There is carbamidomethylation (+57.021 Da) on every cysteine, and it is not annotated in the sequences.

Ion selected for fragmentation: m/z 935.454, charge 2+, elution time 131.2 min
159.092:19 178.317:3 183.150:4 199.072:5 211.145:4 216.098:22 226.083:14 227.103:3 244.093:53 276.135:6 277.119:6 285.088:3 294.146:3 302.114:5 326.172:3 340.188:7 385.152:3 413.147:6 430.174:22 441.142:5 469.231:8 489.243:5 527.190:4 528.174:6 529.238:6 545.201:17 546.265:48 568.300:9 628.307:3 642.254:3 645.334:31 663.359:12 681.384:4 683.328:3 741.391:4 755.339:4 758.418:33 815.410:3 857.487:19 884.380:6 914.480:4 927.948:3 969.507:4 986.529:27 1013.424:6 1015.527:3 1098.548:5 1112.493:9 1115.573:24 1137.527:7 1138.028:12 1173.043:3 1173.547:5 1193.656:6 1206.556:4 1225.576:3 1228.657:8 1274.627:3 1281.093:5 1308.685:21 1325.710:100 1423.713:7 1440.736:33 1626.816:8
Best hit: NEWDPLEEVIVGRAEN
Confidence in the match: firm, 99%
PTMs: none
Theoretical neutral mass: 1868.8905 Da
Intensity explained: 87%
Backbone bonds with an ion: 11 of 15
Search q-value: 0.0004
Protein's organism: Homo sapiens
Order taken from the database: N1-E2, R13-N16
Peak assignments: 489.24 y4, 546.27 y5 +G, 645.33 y6 +V, 758.42 y7 +I, 857.49 y8 +V, 986.53 y9 +E, 1115.57 y10 +E, 1228.66 y11 +L, 1325.71 y12 +P, 663.36 y12++, 1440.74 y13 +D, 1626.82 y14 +W, 244.09 b2 +NE, 430.17 b3 +W, 545.20 b4 +D, 642.25 b5 +P, 755.34 b6 +L, 884.38 b7 +E, 1013.42 b8 +E, 1112.49 b9 +V, 1225.58 b10 +I, 529.24 y5-NH3, 628.31 y6-NH3, 741.39 y7-NH3, 969.51 y9-NH3, 1098.55 y10-NH3, 1308.69 y12-NH3, 1423.71 y13-NH3, 226.08 b2-H2O, 413.15 b3-NH3, 527.19 b4-H2O, 528.17 b4-NH3, 216.10 a2, 183.15 internal-PL-CO, 211.15 internal-PL, 302.11 internal-WD, 326.17 internal-DPL, 340.19 internal-PLE, 469.23 internal-PLEE, 568.30 internal-PLEEV, 681.38 internal-PLEEVI, 159.09 Imm-W

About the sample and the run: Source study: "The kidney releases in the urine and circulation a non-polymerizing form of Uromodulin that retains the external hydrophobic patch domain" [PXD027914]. The sample was prepared from Homo sapiens. The peptides result from digestion with chymotrypsin. Fragmentation: HCD.